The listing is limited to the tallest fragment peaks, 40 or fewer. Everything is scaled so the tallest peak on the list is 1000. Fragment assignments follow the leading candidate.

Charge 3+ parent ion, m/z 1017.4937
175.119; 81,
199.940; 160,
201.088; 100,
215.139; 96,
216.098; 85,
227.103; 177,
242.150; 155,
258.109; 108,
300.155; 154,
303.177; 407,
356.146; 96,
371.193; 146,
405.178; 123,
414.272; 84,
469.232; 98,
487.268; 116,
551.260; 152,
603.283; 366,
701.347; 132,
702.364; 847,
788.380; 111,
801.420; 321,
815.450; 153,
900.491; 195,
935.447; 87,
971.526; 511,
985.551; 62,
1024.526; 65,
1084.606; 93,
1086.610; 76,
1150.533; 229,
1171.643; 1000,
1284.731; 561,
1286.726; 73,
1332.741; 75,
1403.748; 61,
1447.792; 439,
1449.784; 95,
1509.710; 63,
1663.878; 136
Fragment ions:
a2 215.139
b4 469.232
y4 487.268
y10 1150.533
Top candidate: ELPELNQKPLSFDPEYPNAMYSPGWK
Conf.: 0.60
Alternative assignments: NTVQRTYGEDYGYPVKPFWEMARDK - 0.05
Measured neutral mass: 3049.459 Da
Another precursor seems to contribute: LQESQYISLAVVVGQDQR/2 at m/z 1017.05, with y1 175.119, b2 242.150, y2 303.177, b3 371.193, y5 603.283, y7 801.420, y8 900.491, y9 971.526, y10 1084.606, y11 1171.643, y12 1284.731, y13 1447.792

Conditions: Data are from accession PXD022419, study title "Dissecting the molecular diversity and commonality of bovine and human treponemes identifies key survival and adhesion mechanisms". Recorded for this sample: organism: Treponema phagedenis; material: cell pellet. Digestion: trypsin. Spectra were acquired on Q Exactive.